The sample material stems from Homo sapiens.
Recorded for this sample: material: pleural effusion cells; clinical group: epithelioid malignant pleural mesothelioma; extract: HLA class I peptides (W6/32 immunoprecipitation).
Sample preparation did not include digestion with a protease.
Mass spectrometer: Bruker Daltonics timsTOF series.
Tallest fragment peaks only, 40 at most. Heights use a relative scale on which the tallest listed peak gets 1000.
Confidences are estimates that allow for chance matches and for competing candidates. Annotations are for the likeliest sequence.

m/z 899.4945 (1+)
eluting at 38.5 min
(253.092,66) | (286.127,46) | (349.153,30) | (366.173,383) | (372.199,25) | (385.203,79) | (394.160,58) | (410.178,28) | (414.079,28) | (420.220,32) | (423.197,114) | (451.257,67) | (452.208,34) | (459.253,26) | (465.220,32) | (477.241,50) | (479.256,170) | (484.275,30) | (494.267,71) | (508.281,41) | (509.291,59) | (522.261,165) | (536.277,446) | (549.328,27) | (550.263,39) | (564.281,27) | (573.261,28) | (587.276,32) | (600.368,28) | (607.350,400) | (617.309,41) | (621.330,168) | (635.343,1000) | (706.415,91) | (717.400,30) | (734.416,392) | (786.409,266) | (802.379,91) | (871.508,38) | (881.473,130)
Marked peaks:
635.343 → b6
536.277 → b5
607.350 → a6
734.416 → b7
366.173 → b3
786.409 → y7
479.256 → b4
881.473 → prec-18
423.197 → internal HDLG
706.415 → a7
385.203 → internal DLGV
451.257 → a4
253.092 → internal HD
508.281 → a5
Match: IHDLGVVF
Match confidence: near certain, 99%
Modifications: none
Calculated monoisotopic mass: 898.4913 Da
Error: -4.5 ppm
Intensity explained: 74%
Backbone bonds with an ion: 6 of 7
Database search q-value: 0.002
Taxon: Homo sapiens
Precursor neutral mass: 898.487 Da